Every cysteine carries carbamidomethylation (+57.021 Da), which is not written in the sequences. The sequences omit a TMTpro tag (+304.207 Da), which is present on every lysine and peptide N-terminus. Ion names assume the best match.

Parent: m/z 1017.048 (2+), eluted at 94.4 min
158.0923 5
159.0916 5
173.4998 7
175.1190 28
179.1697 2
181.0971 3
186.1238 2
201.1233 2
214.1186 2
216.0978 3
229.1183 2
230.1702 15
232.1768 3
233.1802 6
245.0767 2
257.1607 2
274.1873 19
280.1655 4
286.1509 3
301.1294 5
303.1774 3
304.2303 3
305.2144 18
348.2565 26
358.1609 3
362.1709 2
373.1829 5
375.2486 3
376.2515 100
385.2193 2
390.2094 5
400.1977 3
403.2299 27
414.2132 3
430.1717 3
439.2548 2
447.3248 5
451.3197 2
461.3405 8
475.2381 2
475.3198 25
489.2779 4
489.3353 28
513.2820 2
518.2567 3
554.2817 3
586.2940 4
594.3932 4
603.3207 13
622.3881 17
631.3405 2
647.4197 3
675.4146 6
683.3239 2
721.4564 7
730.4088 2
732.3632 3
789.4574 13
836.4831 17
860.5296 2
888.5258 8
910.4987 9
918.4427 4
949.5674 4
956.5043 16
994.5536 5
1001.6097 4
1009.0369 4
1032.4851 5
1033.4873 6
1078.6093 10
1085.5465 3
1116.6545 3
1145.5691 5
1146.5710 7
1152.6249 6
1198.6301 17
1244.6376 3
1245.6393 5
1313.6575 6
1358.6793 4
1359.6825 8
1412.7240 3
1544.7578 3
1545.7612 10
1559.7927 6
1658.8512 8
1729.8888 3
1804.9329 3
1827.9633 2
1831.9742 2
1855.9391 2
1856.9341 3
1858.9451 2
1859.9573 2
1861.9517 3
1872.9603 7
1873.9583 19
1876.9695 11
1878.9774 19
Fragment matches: y1-NH3+ 158.0923; immonium W 159.0916; y1+ 175.1190; internal-NV-CO 186.1238; internal-NV 214.1186; internal-SQ 216.0978; y2-NH3+ 286.1509; internal-WN 301.1294; y2+ 303.1774; tag ion 305.2144; a1+ 348.2565; y3-NH3+ 373.1829; b1+ 376.2515; y3+ 390.2094; internal-WNV 400.1977; internal-IWN 414.2132; internal-NWE 430.1717; a2+ 461.3405; y4+ 489.2779; b2+ 489.3353; internal-IWNV 513.2820; y5-NH3+ 586.2940; y5+ 603.3207; a3+ 647.4197; b3+ 675.4146; y6+ 732.3632; b4+ 789.4574; a5+ 860.5296; b5+ 888.5258; y7+ 918.4427; b6+ 1001.6097; y8+ 1032.4851; y8+ isotope 1033.4873; y9+ 1145.5691; y10+ 1244.6376; y11+ 1358.6793; y12+ 1544.7578
Sequences that fit: {"AIWNVINWENVSQR": "confident, 99%"}
Elemental formula: C86[13C]7H142N24[15N]2O25
Calculated mass: 2032.0815 Da
Explained intensity: 46%
Bond coverage: 13 of 13
Source protein: Superoxide dismutase [Mn], mitochondrial (Sod2, P07895)
Location: 203-216
Taxon: Rattus norvegicus
Precursor neutral mass: 2032.081 Da
Residues whose order the peaks leave open: none

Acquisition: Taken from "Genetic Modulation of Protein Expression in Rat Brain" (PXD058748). The sample was prepared from Rattus norvegicus. The sample: material: whole brain. Protease: trypsin. Tandem mass spectra were obtained on Orbitrap Fusion by means of HCD fragmentation.